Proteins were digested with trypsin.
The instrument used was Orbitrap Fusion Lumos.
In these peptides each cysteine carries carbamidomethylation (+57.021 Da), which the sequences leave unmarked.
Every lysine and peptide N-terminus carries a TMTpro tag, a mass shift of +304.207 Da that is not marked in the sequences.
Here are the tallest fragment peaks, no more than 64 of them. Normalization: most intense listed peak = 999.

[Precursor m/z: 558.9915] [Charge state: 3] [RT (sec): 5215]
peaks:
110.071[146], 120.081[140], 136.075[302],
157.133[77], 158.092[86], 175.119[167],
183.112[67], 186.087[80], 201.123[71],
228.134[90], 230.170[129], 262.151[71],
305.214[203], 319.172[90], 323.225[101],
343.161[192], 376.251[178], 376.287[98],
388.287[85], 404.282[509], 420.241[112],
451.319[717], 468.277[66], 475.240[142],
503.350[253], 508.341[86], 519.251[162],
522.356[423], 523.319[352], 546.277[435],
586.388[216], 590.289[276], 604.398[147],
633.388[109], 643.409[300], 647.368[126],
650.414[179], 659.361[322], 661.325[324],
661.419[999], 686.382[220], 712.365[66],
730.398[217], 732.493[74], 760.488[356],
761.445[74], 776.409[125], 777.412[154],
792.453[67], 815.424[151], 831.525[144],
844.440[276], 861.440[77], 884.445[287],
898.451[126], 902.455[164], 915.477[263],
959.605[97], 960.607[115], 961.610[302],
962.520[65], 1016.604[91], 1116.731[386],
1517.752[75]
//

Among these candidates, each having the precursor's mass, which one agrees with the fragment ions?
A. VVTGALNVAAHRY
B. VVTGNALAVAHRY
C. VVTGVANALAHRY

C, that is, VVTGVANALAHRY. Matched b and y ion counts: 6 for A, 6 for B and 13 for C.

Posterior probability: 0.99
Assigned peaks: y3 = 475.240, y4 = 546.277, y5 = 659.361, y6 = 730.398, y7 = 844.440, y8 = 915.477, b1 = 404.282, b2 = 503.350, b3 = 604.398, b4 = 661.419, b5 = 760.488, b6 = 831.525, b8 = 1016.604, y8-NH3 = 898.451, b3-H2O = 586.388, b4-H2O = 643.409, a1 = 376.287, a5 = 732.493, internal AN-CO = 158.092, internal VT-H2O = 183.112, internal AN = 186.087, internal VT = 201.123, internal GVA = 228.134, imm. H = 110.071, imm. Y = 136.075, cleaved tag = 305.214